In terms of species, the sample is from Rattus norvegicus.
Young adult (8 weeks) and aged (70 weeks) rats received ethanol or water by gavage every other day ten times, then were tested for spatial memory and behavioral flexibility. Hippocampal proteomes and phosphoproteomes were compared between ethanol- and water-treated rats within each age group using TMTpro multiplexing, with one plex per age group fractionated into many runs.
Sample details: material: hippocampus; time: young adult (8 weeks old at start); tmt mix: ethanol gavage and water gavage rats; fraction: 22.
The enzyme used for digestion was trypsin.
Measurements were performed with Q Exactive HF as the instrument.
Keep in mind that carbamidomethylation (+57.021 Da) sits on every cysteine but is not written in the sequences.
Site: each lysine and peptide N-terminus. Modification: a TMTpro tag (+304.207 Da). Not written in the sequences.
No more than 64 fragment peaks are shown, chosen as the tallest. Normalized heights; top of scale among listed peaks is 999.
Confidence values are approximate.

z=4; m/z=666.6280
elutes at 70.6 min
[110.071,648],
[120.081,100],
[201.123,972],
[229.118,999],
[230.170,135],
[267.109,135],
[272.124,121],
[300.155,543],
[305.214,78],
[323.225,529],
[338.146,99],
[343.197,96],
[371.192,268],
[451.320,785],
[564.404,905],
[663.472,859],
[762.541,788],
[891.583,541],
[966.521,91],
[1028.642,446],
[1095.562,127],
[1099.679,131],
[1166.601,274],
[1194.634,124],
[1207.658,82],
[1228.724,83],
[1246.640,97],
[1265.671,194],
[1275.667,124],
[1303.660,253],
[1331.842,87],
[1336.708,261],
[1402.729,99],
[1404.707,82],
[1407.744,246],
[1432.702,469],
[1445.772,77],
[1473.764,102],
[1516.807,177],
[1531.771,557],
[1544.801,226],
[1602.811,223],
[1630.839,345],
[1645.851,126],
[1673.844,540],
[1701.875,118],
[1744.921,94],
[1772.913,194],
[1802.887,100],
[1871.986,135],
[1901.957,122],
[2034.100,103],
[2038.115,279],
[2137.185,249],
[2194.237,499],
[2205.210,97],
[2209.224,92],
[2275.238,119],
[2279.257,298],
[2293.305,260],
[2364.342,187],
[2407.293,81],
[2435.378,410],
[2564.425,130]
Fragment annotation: 564.404 is y2; 663.472 is y3; 762.541 is y4; 451.320 is y1; 110.071 is imm. H; 891.583 is y5; 1028.642 is y6; 371.192 is internal-EAAV; 1772.913 is b14; 1099.679 is y7; 1901.957 is b15; 272.124 is internal-EAA; 120.081 is imm. F; 338.146 is internal-EAH; 1744.921 is a14; 1228.724 is y8; 305.214 is whole tag
Best match: VEAAVGESLFQEAHEVVLK [90%]
Modifications: only the fixed ones | Monoisotopic mass: 2662.4827 Da | Bonds covered: 8 of 18 | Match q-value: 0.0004 | Protein match: glutathione transferase (Gstt3, A0A8I6GKZ0) | Position in protein: 255-273 | Taxon: Rattus norvegicus | Stretches of unproven order: V1-Q11